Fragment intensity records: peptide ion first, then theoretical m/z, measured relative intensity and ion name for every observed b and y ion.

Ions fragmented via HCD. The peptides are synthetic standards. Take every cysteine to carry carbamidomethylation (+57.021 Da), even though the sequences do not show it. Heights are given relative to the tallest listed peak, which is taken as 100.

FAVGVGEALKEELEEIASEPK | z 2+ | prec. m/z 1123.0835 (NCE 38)
-----
{147.113, 20} "y1"
{219.113, 38} "b2"
{244.166, 100} "y2"
{318.181, 6} "b3"
{375.203, 26} "b4"
{460.240, 12} "y4"
{531.277, 17} "y5"
{531.293, 17} "b6"
{644.361, 8} "y6"
{773.404, 6} "y7"
{902.447, 5} "y8"
{1015.531, 6} "y9"
{1273.616, 8} "y11"
{1401.711, 13} "y12"
{1514.795, 5} "y13"
-----

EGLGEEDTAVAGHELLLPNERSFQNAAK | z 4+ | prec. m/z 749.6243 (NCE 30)
-----
{147.113, 16} "y1"
{187.071, 67} "b2"
{218.150, 10} "y2"
{266.148, 2} "y5²⁺"
{289.187, 3} "y3"
{300.155, 11} "b3"
{357.177, 4} "b4"
{531.289, 2} "y5"
{622.999, 15} "y16³⁺"
{631.318, 27} "y11²⁺"
{642.006, 16} "y17³⁺"
{665.685, 31} "y18³⁺"
{678.357, 3} "y6"
{687.860, 15} "y12²⁺"
{698.708, 30} "y19³⁺"
{722.387, 29} "y20³⁺"
{744.402, 20} "y13²⁺"
{756.069, 34} "y21³⁺"
{794.412, 44} "y22³⁺"
{800.944, 26} "y14²⁺"
{837.426, 81} "y23³⁺"
{865.465, 27} "y15²⁺"
{880.440, 29} "y24³⁺"
{899.447, 100} "y25³⁺"
{933.995, 23} "y16²⁺"
{962.505, 51} "y17²⁺"
{998.024, 97} "y18²⁺"
{1047.558, 31} "y19²⁺"
{1083.077, 17} "y20²⁺"
{1133.601, 13} "y21²⁺"
{1191.114, 10} "y22²⁺"
{1255.635, 4} "y23²⁺"
{1261.628, 27} "y11"
{1374.712, 10} "y12"
{1487.797, 3} "y13"
-----

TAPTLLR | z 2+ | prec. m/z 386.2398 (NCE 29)
-----
{173.092, 17} "b2"
{175.119, 7} "y1"
{288.203, 4} "y2"
{300.197, 100} "y5²⁺"
{335.716, 1} "y6²⁺"
{401.287, 15} "y3"
{502.335, 27} "y4"
{599.388, 62} "y5"
{670.425, 1} "y6"
-----

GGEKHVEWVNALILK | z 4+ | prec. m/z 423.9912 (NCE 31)
-----
{115.050, 4} "b2"
{147.113, 90} "y1"
{187.144, 7} "y3²⁺"
{243.686, 3} "y4²⁺"
{260.197, 99} "y2"
{369.182, 16} "b7²⁺"
{373.281, 100} "y3"
{462.222, 45} "b8²⁺"
{486.365, 33} "y4"
{509.247, 7} "b5"
{511.756, 34} "b9²⁺"
{557.402, 15} "y5"
{568.778, 33} "b10²⁺"
{604.296, 24} "b11²⁺"
{608.315, 14} "b6"
{671.445, 4} "y6"
{737.358, 33} "b7"
{923.437, 17} "b8"
{1022.505, 4} "b9"
-----

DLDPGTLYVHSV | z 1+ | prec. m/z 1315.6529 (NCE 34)
-----
{205.118, 3} "y2"
{229.118, 3} "b2"
{342.177, 100} "y3"
{344.145, 6} "b3"
{441.246, 21} "y4"
{498.219, 3} "b5"
{599.267, 17} "b6"
{604.309, 15} "y5"
{712.351, 24} "b7"
{717.393, 6} "y6"
{875.415, 23} "b8"
{972.515, 25} "y9"
{974.483, 6} "b9"
{1111.542, 2} "b10"
-----

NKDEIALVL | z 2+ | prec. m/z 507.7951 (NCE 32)
-----
{132.102, 30} "y1"
{231.170, 36} "y2"
{243.145, 8} "b2"
{300.653, 2} "b5²⁺"
{336.172, 7} "b6²⁺"
{358.172, 10} "b3"
{392.714, 2} "b7²⁺"
{487.215, 11} "b4"
{600.299, 24} "b5"
{671.336, 100} "b6"
{784.420, 90} "b7"
{883.488, 12} "b8"
-----

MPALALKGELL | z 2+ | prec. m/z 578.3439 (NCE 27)
-----
{132.102, 12} "y1"
{229.101, 13} "b2"
{245.186, 11} "y2"
{300.138, 28} "b3"
{413.222, 14} "b4"
{431.250, 1} "y4"
{456.255, 9} "b9²⁺"
{464.297, 1} "y9²⁺"
{484.259, 10} "b5"
{512.824, 100} "y10²⁺"
{559.345, 11} "y5"
{597.343, 7} "b6"
{672.429, 18} "y6"
{725.438, 8} "b7"
{743.466, 44} "y7"
{782.459, 1} "b8"
{856.550, 26} "y8"
{911.502, 14} "b9"
{927.587, 35} "y9"
{1024.640, 34} "y10"
-----

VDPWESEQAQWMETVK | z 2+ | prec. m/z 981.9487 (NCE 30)
-----
{147.113, 17} "y1"
{312.155, 9} "b3"
{347.229, 23} "y3"
{476.271, 25} "y4"
{607.312, 16} "y5"
{627.277, 15} "b5"
{793.391, 49} "y6"
{874.901, 100} "y14²⁺"
{921.450, 29} "y7"
{992.487, 52} "y8"
{1120.546, 40} "y9"
{1249.588, 27} "y10"
{1336.620, 94} "y11"
{1465.663, 72} "y12"
-----

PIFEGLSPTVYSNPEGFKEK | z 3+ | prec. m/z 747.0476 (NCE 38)
-----
{147.113, 14} "y1"
{211.144, 100} "b2"
{276.155, 18} "y2"
{276.163, 18} "y4²⁺"
{358.213, 37} "b3"
{404.250, 39} "y3"
{417.721, 25} "y7²⁺"
{474.743, 1} "y8²⁺"
{487.255, 29} "b4"
{544.277, 28} "b5"
{551.319, 14} "y4"
{599.791, 2} "y10²⁺"
{608.340, 47} "y5"
{649.325, 1} "y11²⁺"
{657.361, 31} "b6"
{737.383, 13} "y6"
{744.393, 40} "b7"
{748.375, 5} "y13²⁺"
{834.436, 83} "y7"
{841.445, 2} "b8"
{942.493, 13} "b9"
{948.479, 14} "y8"
{1035.510, 27} "y9"
{1041.562, 4} "b10"
{1198.574, 27} "y10"
{1297.642, 7} "y11"
{1398.690, 5} "y12"
{1495.743, 10} "y13"
{1582.775, 3} "y14"
-----